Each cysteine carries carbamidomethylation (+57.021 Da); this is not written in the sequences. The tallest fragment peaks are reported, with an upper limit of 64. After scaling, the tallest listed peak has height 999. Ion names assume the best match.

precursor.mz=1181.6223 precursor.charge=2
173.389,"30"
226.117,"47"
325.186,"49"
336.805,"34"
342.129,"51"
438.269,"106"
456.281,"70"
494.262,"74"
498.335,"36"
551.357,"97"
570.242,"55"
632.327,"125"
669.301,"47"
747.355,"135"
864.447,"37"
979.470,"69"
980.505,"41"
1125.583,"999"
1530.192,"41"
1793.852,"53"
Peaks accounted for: 226.117 b(3)-H2O; 325.186 b(4)-H2O; 342.129 internal PED; 438.269 b(5)-H2O; 456.281 b(5); 494.262 internal PPALN[Deamidated]; 551.357 b(6)-H2O; 570.242 internal PEDDI; 632.327 y(6); 747.355 y(7); 1125.583 y(11)
Peptide call: AATVLLPEDDIVPPALN[Deamidated]AALDDK
How sure: low, 60%
Measured neutral mass: 2361.230 Da

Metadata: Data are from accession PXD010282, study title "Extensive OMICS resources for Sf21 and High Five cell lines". Organisms in this study: Spodoptera frugiperda and Trichoplusia ni. Sample details: strain: High Five; material: cells; extract: tryptic peptides, high pH reversed-phase prefractionated; method: MaxQuant Andromeda peak list, HCD FTMS. Digested with trypsin. Fragment m/z values are singly charged equivalents where a charge could be assigned, and as recorded otherwise.